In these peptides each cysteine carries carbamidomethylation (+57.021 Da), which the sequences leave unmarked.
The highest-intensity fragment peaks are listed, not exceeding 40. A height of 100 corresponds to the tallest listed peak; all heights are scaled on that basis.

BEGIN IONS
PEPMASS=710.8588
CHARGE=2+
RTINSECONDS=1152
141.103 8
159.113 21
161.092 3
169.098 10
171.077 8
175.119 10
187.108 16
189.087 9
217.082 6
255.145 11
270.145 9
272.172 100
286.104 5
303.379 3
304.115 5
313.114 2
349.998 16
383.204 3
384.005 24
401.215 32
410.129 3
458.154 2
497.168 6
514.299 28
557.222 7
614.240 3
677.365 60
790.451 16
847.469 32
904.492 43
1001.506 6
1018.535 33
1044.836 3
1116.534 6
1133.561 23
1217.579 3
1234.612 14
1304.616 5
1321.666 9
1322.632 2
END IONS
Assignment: VSTDNGGLYIEPR (confidence 99%)
PTMs: none; Molecular formula: C61H97N17O22; Monoisotopic mass: 1419.6994 Da; Cleavages seen: 11 of 12; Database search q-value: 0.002; Cleavage: one end was not made by the enzyme
Interpreted peaks: {"y1": 175.119, "y2": 272.172, "y3": 401.215, "y4": 514.299, "y5": 677.365, "y6": 790.451, "y7": 847.469, "y8": 904.492, "y9": 1018.535, "y10": 1133.561, "y11": 1234.612, "b2": 187.108, "y2-NH3": 255.145, "y3-H2O": 383.204, "y9-NH3": 1001.506, "y10-NH3": 1116.534, "y11-NH3": 1217.579, "y12-NH3": 1304.616, "b2-H2O": 169.098, "b3-H2O": 270.145, "b6-NH3": 557.222, "b7-NH3": 614.240, "a2": 159.113, "int ST-CO": 161.092, "int ST-H2O": 171.077, "int ST": 189.087, "int TD": 217.082, "int STD-H2O": 286.104, "int STD": 304.115}

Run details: For digestion, trypsin was used. Instrument used: Q Exactive HF. Fragmentation used: HCD.